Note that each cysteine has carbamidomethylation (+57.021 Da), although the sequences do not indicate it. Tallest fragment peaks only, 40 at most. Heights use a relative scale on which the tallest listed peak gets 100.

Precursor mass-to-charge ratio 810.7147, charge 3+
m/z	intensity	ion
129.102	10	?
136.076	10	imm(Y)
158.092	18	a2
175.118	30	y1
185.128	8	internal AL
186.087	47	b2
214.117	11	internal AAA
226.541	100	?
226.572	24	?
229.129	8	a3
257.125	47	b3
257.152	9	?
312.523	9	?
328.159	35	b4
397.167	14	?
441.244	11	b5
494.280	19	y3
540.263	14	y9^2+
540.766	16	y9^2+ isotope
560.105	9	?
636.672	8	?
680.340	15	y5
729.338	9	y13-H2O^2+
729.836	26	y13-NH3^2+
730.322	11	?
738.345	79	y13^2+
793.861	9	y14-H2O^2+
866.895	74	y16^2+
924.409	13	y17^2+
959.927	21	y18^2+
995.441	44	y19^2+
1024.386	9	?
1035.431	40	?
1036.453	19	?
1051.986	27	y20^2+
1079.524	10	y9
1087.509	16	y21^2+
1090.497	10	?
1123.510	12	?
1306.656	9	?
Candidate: NAAALAADGAEPPSDLNGDADYRR (prob. 99%)
Mods: none; Molecular formula: C100H156N32O39; Mass error: +0.6 ppm; Intensity explained: 68%; Backbone bonds with an ion: 12 of 23; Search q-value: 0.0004; Neutral mass: 2429.122 Da; Order not fixed by the main ion series: N1-A2, G9-E11, P12-D15, L16-D19, A20-D21, Y22-R23

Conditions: Protease used: trypsin. What were the spectra measured on? Orbitrap Exploris 480.